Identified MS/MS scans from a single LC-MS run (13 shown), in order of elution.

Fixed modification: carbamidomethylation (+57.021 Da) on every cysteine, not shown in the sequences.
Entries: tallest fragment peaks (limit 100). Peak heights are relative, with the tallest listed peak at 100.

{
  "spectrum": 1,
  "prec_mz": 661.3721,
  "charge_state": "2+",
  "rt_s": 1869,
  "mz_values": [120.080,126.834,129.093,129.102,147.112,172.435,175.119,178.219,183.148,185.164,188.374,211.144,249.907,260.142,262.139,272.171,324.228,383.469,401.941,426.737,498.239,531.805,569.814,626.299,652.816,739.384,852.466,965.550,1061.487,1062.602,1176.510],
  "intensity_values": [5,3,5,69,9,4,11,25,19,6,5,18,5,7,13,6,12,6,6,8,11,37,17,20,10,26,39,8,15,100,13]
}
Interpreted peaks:
ion	m/z
y1	175.12
y4	498.24
y5	626.30
y6	739.38
y7	852.47
y7(2+)	426.74
y8	965.55
y9	1062.60
y9(2+)	531.81
b2	260.14
internal-PI-CO	183.15
internal-PI	211.14
internal-PIL	324.23
Best match: MKPILLQGHER [firm, 99%]

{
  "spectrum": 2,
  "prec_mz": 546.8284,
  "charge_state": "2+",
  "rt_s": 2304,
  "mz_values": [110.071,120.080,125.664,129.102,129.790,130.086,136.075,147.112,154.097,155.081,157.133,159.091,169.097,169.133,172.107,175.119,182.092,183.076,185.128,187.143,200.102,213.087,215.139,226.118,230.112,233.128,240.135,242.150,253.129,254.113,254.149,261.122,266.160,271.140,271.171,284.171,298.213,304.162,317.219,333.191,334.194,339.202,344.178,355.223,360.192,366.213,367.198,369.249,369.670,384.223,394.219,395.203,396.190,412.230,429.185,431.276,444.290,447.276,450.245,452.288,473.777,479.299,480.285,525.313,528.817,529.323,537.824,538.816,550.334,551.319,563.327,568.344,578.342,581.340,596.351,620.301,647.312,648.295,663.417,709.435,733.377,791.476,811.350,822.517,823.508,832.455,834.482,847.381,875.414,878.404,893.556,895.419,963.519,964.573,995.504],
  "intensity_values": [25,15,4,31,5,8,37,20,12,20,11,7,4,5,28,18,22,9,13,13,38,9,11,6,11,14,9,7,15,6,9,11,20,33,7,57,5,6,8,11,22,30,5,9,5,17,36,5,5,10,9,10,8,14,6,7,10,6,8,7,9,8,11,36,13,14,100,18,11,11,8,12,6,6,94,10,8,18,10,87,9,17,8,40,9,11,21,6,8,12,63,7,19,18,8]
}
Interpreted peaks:
ion	m/z
y1	147.11
y2	284.17
y3	412.23
y4	525.31
y5	596.35
y6	709.44
y6(2+)	355.22
y7	822.52
y8	893.56
b2	200.10
b3	271.14
b4	384.22
b6	568.34
b9(2+)	473.78
y1-H2O	129.10
y1-NH3	130.09
y2-H2O	266.16
y3-H2O	394.22
y3-NH3	395.20
b2-H2O	182.09
b2-NH3	183.08
b3-H2O	253.13
b3-NH3	254.11
b4-H2O	366.21
b4-NH3	367.20
b5-H2O	479.30
b5-NH3	480.29
b6-H2O	550.33
b6-NH3	551.32
b7-H2O	663.42
b8-H2O	791.48
a2	172.11
precursor-H2O(2+)	537.82
internal-AL-CO	157.13
internal-AL	185.13
internal-LQ	242.15
internal-ALL	298.21
internal-AALL	369.25
internal-ALQH	450.25
imm(H)	110.07
Best match: QAALLALQHK [firm, 99%]

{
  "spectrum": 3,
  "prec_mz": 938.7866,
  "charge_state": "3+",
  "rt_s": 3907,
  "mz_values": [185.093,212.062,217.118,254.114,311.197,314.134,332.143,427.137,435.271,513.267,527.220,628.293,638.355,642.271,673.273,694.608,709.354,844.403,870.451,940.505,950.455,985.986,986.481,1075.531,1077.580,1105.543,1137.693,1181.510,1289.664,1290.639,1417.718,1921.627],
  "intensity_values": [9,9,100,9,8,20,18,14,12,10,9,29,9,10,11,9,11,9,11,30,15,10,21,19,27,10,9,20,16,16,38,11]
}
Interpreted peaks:
ion	m/z
y2	217.12
y3	332.14
y8	844.40
b4	435.27
b9	1077.58
b11	1289.66
b12	1417.72
b12(2+)	709.35
b15(2+)	870.45
b16(2+)	950.46
b17(2+)	985.99
y3-H2O	314.13
internal-PS	185.09
internal-PSSLQ	513.27
internal-PSSLQD	628.29
b17(2+)+i	986.48
Best match: ALLHQTLYHPDQPPQCAPSSLQDPT [good, 90%]

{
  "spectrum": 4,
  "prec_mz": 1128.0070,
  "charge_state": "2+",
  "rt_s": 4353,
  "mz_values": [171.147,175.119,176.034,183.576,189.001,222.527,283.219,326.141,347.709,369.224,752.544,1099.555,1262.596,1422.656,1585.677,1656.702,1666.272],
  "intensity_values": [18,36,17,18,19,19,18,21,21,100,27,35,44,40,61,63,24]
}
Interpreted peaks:
ion	m/z
y1	175.12
y3	369.22
y10	1262.60
y12	1585.68
y13	1656.70
Best match: GLGQGWAYCYQCQSQVPPR [good, 90%]

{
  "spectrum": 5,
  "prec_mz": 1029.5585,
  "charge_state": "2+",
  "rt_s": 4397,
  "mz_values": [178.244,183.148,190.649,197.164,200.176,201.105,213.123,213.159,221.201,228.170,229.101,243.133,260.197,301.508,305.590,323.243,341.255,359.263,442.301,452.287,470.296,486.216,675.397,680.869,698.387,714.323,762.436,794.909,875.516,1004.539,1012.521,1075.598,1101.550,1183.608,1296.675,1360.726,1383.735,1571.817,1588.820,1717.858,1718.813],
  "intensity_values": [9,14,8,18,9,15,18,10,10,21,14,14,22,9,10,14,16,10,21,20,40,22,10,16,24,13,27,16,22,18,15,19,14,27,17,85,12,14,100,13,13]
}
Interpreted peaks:
ion	m/z
y2	260.20
y3	359.26
y7	675.40
y8	762.44
y9	875.52
y11	1075.60
y14	1360.73
y14(2+)	680.87
y16	1588.82
y16(2+)	794.91
y17	1717.86
b2	228.17
b3	341.26
b4	470.30
b6	698.39
b11	1183.61
b12	1296.68
b13	1383.74
b15	1571.82
b3-H2O	323.24
b4-H2O	452.29
a2	200.18
a4	442.30
internal-PM-CO	201.11
internal-VL	213.16
internal-PM	229.10
internal-LE	243.13
internal-PSTAE	486.22
Best match: KVLEPMPSTAEISTSGAVLK [firm, 99%]

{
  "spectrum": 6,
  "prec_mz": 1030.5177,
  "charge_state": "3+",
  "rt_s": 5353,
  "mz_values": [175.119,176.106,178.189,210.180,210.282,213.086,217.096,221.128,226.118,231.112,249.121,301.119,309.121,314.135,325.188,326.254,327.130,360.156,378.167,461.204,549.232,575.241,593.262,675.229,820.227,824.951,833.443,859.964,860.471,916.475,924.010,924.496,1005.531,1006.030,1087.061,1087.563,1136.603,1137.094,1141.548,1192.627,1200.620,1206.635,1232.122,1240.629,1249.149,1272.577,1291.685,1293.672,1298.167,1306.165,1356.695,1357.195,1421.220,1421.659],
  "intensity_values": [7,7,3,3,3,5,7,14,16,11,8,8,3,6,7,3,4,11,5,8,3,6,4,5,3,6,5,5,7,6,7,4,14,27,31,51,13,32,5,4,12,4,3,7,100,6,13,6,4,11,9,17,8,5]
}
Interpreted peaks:
ion	m/z
y1	175.12
y11	1291.69
y15(2+)	859.96
y16(2+)	924.01
y17(2+)	1005.53
y18(2+)	1087.06
y19(2+)	1136.60
y20(2+)	1200.62
y21(2+)	1249.15
y22(2+)	1306.17
y23(2+)	1356.70
y24(2+)	1421.22
b2	249.12
b3	378.17
b5	593.26
y21-NH3(2+)	1240.63
b2-H2O	231.11
b3-H2O	360.16
b4-H2O	461.20
b5-H2O	575.24
a2	221.13
internal-PQ	226.12
internal-PQV	325.19
y15(2+)+i	860.47
y17(2+)+i	1006.03
y18(2+)+i	1087.56
y23(2+)+i	1357.20
Best match: FTETNPQVYYQASLRPYGVTVYHSLR [good, 90%]

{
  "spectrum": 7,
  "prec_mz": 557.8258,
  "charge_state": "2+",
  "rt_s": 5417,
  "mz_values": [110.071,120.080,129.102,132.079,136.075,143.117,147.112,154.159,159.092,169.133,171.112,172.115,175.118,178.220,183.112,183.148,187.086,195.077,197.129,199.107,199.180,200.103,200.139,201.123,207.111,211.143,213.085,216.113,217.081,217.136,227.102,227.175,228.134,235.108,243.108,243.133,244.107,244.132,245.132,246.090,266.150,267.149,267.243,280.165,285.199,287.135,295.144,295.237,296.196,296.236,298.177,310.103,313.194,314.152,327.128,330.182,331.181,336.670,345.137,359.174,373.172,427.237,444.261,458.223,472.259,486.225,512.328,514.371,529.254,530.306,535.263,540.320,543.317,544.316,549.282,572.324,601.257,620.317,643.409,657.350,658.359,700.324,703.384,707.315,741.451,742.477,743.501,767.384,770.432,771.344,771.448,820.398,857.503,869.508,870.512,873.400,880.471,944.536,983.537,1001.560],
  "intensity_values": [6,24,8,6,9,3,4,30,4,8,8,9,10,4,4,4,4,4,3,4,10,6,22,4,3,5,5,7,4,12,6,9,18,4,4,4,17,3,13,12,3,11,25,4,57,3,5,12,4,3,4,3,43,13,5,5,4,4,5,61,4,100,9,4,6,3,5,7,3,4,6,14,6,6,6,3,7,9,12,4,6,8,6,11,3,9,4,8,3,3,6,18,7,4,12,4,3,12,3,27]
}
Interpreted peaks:
ion	m/z
y1	175.12
y4	514.37
y5	643.41
y6	742.48
y7	857.50
y8	944.54
y9	1001.56
b2	171.11
b4	373.17
y9-H2O	983.54
a2	143.12
Best match: IGSDVELLLR [good, 90%]

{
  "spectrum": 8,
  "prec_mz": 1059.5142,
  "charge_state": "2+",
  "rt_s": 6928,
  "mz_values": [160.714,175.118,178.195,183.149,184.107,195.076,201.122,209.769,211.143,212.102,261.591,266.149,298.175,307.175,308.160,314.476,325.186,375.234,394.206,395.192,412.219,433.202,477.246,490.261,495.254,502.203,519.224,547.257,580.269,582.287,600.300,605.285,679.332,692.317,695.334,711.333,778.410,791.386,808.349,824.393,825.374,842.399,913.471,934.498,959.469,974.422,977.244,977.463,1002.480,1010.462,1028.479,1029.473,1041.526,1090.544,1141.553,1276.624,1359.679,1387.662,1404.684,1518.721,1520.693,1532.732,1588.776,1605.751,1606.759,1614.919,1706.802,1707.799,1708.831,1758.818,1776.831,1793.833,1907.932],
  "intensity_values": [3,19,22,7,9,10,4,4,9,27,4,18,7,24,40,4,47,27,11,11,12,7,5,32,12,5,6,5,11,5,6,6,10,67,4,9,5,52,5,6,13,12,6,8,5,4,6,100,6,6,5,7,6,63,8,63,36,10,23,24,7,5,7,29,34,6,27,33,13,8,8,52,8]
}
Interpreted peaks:
ion	m/z
y1	175.12
y3	375.23
y4	490.26
y5	605.29
y6	692.32
y7	791.39
y8	977.46
y9	1090.54
y10	1276.62
y11	1404.68
y12	1518.72
y13	1605.75
y14	1706.80
y15	1793.83
y17(2+)	1002.48
b2	212.10
b3	325.19
b4	412.22
b6	600.30
b8	842.40
b9	1028.48
b10	1141.55
y11-NH3	1387.66
b2-NH3	195.08
b3-H2O	307.18
b3-NH3	308.16
b4-H2O	394.21
b4-NH3	395.19
b5-H2O	495.25
b6-H2O	582.29
b8-H2O	824.39
b8-NH3	825.37
b9-H2O	1010.46
a2	184.11
internal-PL-CO	183.15
internal-LS	201.12
internal-PL	211.14
internal-PLS	298.18
y13+i	1606.76
y14+i	1707.80
Best match: NPLSTSNQWLWVSDDTVR [firm, 99%]

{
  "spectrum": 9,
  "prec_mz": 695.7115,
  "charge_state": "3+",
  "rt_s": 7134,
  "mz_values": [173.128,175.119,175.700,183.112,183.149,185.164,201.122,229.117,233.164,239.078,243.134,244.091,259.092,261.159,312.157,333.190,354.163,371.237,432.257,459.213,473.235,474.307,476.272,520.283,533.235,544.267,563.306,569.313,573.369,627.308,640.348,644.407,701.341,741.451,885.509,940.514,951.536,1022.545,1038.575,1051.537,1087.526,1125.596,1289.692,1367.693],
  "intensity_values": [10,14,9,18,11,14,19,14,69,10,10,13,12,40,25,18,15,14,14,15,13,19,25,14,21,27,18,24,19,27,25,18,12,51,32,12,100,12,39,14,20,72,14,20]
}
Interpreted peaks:
ion	m/z
y1	175.12
y4	474.31
y5	573.37
y6	644.41
y7	741.45
y7(2+)	371.24
y9	885.51
b10	1087.53
b10(2+)	544.27
y13-H2O	1289.69
Best match: (-17.03)-QLVFHIGHGDLGSPAVLVSR [good, 90%]
Probable second peptide in the scan: LFETVEELSSPLTAHVTGR/3 at m/z 696.03, with b2 261.16, y4 432.26, y5 569.31, y6 640.35, y9 951.54, y11 1125.60

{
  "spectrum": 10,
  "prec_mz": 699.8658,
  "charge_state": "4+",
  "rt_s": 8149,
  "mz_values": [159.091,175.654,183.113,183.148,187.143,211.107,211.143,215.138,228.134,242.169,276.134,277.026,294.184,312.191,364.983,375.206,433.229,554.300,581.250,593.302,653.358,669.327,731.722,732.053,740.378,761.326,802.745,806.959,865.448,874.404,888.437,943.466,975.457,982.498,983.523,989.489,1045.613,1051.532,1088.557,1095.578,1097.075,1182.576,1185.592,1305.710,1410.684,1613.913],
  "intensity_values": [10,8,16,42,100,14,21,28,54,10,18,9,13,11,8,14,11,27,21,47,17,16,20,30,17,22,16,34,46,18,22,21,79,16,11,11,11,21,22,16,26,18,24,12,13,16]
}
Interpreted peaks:
ion	m/z
y4	554.30
y5	669.33
y6	740.38
y8	982.50
y9	1095.58
y11	1305.71
y11(2+)	653.36
y14(2+)	806.96
y20(2+)	1097.08
y20(3+)	731.72
b2	228.13
b3	375.21
y20-NH3(2+)	1088.56
b2-NH3	211.11
internal-PGMASH	581.25
y20(3+)+i	732.05
Best match: LNFQTPGMASHPPIPILELADHIER [good, 90%]

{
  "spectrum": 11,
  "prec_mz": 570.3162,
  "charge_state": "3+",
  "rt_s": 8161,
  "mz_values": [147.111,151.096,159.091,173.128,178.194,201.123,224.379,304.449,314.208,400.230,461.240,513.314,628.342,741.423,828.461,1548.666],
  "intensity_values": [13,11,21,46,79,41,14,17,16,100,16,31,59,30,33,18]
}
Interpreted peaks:
ion	m/z
y4	400.23
y5	513.31
y6	628.34
y7	741.42
y8	828.46
b2	201.12
b3	314.21
a2	173.13
imm(W)	159.09
Best match: TVLWPNGLSLDIPAGR [good, 90%]

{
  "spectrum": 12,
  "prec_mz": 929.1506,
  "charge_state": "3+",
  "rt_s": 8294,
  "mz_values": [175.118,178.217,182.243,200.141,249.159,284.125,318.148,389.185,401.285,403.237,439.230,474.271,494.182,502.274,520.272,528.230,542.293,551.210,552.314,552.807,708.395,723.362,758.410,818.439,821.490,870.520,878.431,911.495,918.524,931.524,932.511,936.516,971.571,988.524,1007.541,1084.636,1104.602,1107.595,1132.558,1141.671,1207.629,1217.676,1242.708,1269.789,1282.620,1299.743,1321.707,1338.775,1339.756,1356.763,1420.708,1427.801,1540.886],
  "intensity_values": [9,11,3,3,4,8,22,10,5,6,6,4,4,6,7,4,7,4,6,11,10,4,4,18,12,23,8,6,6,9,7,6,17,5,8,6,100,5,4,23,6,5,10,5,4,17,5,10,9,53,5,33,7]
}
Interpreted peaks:
ion	m/z
y1	175.12
y3	439.23
y4	552.31
y6	708.40
y7	821.49
y8	936.52
y9	1007.54
y10	1104.60
y10(2+)	552.81
y11	1217.68
b6	542.29
b8	818.44
b9	931.52
internal-PAD	284.13
Best match: AADKGVYIIGSSGFDSIPADLGVIYTR [good, 90%]
Probable second peptide in the scan: LGM(+15.99)IAGGTGITPMLQLIR/2 at m/z 929.51, with b3 318.15, y3 401.29, y7 870.52, y8 971.57, y10 1141.67, y12 1299.74, y13 1356.76, y14 1427.80, y15 1540.89

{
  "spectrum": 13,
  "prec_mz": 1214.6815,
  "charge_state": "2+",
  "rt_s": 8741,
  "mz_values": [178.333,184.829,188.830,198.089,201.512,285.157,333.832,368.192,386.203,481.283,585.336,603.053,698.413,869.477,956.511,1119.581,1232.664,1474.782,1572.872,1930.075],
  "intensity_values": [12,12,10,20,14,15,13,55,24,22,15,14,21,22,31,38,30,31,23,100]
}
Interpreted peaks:
ion	m/z
y7	869.48
y8	956.51
y9	1119.58
y10	1232.66
y13	1572.87
y16	1930.08
b3	285.16
b4	386.20
b4-H2O	368.19
b5-H2O	481.28
internal-PLFVQ	585.34
Best match: GLNTIPLFVQLLYSPIENIQR [good, 90%]

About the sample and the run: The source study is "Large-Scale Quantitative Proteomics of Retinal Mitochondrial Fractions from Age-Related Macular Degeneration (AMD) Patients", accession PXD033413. Sample species: Homo sapiens. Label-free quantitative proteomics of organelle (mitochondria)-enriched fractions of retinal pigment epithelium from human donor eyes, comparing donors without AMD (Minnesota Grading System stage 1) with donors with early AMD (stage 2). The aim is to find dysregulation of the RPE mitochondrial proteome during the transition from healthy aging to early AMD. Conditions of this sample: material: retinal pigment epithelium, organelle-enriched fraction; clinical group: no AMD (Minnesota Grading System stage 1). The digest was prepared with trypsin. For these measurements the instrument was Orbitrap Fusion Lumos.